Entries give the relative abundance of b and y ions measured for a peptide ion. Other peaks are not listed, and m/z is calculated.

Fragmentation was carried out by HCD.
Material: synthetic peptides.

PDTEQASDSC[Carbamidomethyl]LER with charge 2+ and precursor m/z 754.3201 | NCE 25
866.367 : 10000 y7
937.404 : 9663 y8
1065.463 : 6841 y9
443.177 : 4175 b4
664.308 : 3928 y5
571.236 : 3914 b5
642.273 : 3669 b6
213.087 : 3579 b2
1295.553 : 3523 y11
779.335 : 2898 y6
314.135 : 2874 b3
1194.505 : 2368 y10
844.332 : 1970 b8
1410.580 : 1746 y12
175.119 : 1396 y1
648.280 : 1288 y11²⁺
304.162 : 933 y2
577.276 : 891 y4
729.305 : 795 b7
1333.521 : 713 b12
417.246 : 551 y3
533.235 : 433 y9²⁺
931.364 : 349 b9
1204.479 : 250 b11
705.794 : 221 y12²⁺
1091.395 : 144 b10
597.756 : 91 y10²⁺

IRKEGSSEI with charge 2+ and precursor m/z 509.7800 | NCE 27
444.233 : 10000 b8²⁺
453.238 : 5854 y8²⁺
887.458 : 4148 b8
758.416 : 1899 b7
132.102 : 1808 y1
671.383 : 1746 b6
379.711 : 1042 b7²⁺
905.469 : 953 y8
527.330 : 695 b4
261.145 : 668 y2
749.368 : 543 y7
336.195 : 438 b6²⁺
348.177 : 414 y3

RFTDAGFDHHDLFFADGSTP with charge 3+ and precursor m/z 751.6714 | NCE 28
116.071 : 10000 y1
780.355 : 8149 b13²⁺
706.821 : 5933 b12²⁺
650.279 : 5049 b11²⁺
853.889 : 3708 b14²⁺
946.921 : 3074 b16²⁺
217.118 : 2915 y2
910.405 : 2744 b8
520.251 : 2690 b4
975.419 : 2251 y18²⁺
975.432 : 2251 b17²⁺
889.408 : 2147 b15²⁺
1047.464 : 1665 b9
1018.948 : 677 b18²⁺
795.378 : 676 b7
592.765 : 647 b10²⁺
1299.550 : 447 b11
648.310 : 431 b6
1184.523 : 397 b10
1069.472 : 316 b19²⁺
1069.484 : 316 y10
524.236 : 285 b9²⁺
954.457 : 261 y9
591.289 : 254 b5

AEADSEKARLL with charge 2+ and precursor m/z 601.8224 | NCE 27
501.783 : 10000 y9²⁺
1002.558 : 4858 y9
201.087 : 4436 b2
566.304 : 3162 y10²⁺
479.733 : 3110 b9²⁺
816.494 : 3013 y7
931.521 : 2959 y8
536.275 : 2418 b10²⁺
466.264 : 2400 y8²⁺
600.419 : 2006 y5
472.324 : 1807 y4
408.751 : 1674 y7²⁺
387.151 : 1444 b4
729.462 : 1240 y6
401.287 : 1192 y3